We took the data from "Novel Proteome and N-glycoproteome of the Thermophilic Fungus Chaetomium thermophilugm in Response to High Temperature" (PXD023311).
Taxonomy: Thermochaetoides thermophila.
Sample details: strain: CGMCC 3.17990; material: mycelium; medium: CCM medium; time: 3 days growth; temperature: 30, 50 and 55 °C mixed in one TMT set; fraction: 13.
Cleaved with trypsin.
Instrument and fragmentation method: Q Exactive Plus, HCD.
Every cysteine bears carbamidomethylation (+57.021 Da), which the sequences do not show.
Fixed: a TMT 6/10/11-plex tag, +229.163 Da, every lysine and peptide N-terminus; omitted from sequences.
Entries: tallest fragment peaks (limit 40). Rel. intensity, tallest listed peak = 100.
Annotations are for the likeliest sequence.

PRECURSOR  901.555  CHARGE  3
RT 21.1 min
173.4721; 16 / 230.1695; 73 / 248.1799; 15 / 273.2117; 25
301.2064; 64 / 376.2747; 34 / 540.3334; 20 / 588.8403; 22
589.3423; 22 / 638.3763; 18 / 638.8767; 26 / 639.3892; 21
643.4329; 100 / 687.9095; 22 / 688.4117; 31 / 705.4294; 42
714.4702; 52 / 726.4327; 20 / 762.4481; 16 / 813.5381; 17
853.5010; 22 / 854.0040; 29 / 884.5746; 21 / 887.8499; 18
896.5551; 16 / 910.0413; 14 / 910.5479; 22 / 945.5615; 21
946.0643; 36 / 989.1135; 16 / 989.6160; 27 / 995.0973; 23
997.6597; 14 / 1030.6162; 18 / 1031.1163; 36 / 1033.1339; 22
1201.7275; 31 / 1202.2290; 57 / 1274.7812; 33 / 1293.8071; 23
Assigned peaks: y1 +K (376.2747), y4 +PGL (643.4329), y5 +A (714.4702), y6 +V (813.5381), y7 +A (884.5746), y8 +L (997.6597), y11 +PAQ (1293.8071), y15++ (989.1135), y20++ (1201.7275), b1 +A (301.2064), b4 +PAA (540.3334), b6 +VS (726.4327), b10++ (705.4294), b13++ +PAQ (853.5010), b14++ +L (910.0413), b15++ +A (945.5615), b16++ +V (995.0973), b17++ +A (1030.6162), a1 (273.2117), tag ion (230.1695), b13++ iso1 (854.0040), b14++ iso1 (910.5479), b15++ iso1 (946.0643), y15++ iso1 (989.6160), b17++ iso1 (1031.1163), y20++ iso1 (1202.2290)
Leading candidate: APAAVSPTQKPAQLAVAPGLK [near certain, 99%]
Modified residues: only the fixed ones
Elemental formula: C115[13C]12H215N28[15N]3O32
Calculated monoisotopic mass: 2701.6463 Da
Cleavages seen: 10 of 20
Protein: Thiamine thiazole synthase (CTHT_0017160, G0S2G6)
Protein positions: 2-22
Organism: Chaetomium thermophilum
Stretches of unproven order: P2-A4, V5-S6, P7-K10, P11-Q13, P18-L20